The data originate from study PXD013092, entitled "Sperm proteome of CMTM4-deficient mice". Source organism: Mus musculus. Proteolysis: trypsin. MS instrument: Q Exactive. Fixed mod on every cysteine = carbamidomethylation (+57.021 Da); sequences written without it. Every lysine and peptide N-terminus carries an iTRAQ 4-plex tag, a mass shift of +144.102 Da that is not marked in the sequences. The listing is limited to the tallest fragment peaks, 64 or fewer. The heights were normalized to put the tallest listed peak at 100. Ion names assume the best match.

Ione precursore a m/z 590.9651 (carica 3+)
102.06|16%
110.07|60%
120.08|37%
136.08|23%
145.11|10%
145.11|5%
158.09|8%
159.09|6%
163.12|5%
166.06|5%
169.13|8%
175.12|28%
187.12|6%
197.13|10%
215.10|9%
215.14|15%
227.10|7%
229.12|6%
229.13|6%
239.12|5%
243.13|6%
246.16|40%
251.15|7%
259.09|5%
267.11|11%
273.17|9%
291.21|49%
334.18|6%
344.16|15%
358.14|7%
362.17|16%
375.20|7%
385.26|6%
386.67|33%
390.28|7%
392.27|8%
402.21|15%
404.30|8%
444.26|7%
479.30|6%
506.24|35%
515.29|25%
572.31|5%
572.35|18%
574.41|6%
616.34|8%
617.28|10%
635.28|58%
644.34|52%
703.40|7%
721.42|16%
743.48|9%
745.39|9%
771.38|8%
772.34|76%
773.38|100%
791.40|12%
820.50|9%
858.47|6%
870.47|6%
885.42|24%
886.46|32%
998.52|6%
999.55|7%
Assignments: y1+ at 175.12 | y2+ at 246.16 | y3+ at 375.20 | y4+ at 506.24 | y5+ at 635.28 | y6+ at 772.34 | y6++ at 386.67 | y7+ at 885.42 | y8+ at 998.52 | b1+ at 273.17 | b2+ at 402.21 | b3+ at 515.29 | b4+ at 644.34 | b5+ at 773.38 | b6+ at 886.46 | b7+ at 999.55 | y1-NH3+ at 158.09 | y2-NH3+ at 229.13 | y5-H2O+ at 617.28 | a4+ at 616.34 | a6+ at 858.47 | internal-EL-CO at 215.14 | internal-HE-CO at 239.12 | internal-EL at 243.13 | internal-LH at 251.15 | internal-EE at 259.09 | internal-HE at 267.11 | immonium E at 102.06 | immonium H at 110.07 | whole tag at 145.11
Peptide call: QELEEILHEMEAR
Confidence: 99%
PTMs: only the fixed ones
Formula: C72[13C]3H123N20[15N]O26S
Precursor error: -0.3 ppm
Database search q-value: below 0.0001
From protein: Myosin-11 (Myh11, O08638)
Protein's organism: Mus musculus
Observed mass: 1769.873 Da